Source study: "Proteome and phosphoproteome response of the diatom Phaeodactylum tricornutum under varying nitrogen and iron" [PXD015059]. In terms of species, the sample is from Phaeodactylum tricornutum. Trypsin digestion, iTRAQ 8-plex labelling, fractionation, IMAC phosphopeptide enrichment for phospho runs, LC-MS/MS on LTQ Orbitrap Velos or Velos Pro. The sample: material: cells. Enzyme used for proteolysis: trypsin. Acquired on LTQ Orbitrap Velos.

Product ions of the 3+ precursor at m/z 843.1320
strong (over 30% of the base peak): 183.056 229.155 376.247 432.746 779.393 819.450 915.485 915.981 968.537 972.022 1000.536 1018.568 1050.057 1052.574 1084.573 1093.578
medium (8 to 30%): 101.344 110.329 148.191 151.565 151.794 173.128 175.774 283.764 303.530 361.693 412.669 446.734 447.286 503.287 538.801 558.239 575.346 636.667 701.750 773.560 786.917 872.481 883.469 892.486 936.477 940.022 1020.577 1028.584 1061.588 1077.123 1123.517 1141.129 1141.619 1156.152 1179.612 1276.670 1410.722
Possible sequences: {"[+304.2054]-AAQM[+15.9949]GILALM[+15.9949]VHEQLGVSLLP": 0.30, "[+304.2054]-AAQM[+15.9949]GILALM[+15.9949]VHEQLGVSLIP": 0.30, "[+304.2054]-AAQM[+15.9949]GILALM[+15.9949]VHEQLGVSIIP": 0.30, "[+304.2054]-AAQM[+15.9949]GILALM[+15.9949]VHEQLGVSILP": 0.15}
I/L variants: identical fragment masses.
What each peak is under the best match: 229.155 (y2), 376.247 (b1), 447.286 (b2), 575.346 (b3), 779.393 (b5), 786.917 (b12²⁺), 892.486 (b6), 915.485 (b14²⁺), 915.981 (b14²⁺+i), 968.537 (y18-NH3²⁺), 972.022 (b15²⁺), 1000.536 (b16²⁺), 1050.057 (b17²⁺), 1084.573 (b18-H2O²⁺), 1093.578 (b18²⁺), 1141.129 (b19-H2O²⁺), 1141.619 (b19-NH3²⁺)